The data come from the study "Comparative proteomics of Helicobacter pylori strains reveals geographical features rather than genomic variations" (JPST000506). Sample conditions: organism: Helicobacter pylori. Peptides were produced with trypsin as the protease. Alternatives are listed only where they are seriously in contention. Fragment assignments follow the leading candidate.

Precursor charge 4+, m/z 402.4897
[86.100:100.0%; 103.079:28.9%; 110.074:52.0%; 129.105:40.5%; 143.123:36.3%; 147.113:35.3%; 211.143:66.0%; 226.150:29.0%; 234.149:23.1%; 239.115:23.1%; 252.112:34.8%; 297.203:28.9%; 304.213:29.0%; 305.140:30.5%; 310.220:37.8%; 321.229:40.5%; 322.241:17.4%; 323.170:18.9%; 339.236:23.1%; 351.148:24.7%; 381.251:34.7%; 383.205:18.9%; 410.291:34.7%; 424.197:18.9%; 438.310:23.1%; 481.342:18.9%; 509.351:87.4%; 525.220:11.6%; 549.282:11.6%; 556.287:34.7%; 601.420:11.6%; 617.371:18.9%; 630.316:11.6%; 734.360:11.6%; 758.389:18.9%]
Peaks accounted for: 147.113 y1 | 234.149 y2 | 556.287 y5 | 758.389 y7 | 339.236 b3 | 438.310 b4 | 509.351 b5 | 321.229 b3-H2O | 211.143 b4-NH3(2+) | 381.251 int. PLVA | 424.197 int. THNA | 86.100 L/I immonium | 110.074 H immonium
Possible peptides: {"KPLVAIGGITTHNASK": 0.90}
Mods: none | Error: +5.9 ppm | Matched intensity: 51% | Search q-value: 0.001 | Observed mass: 1605.930 Da | Order not fixed by the main ion series: K1-L3, I6-I9, H12-A14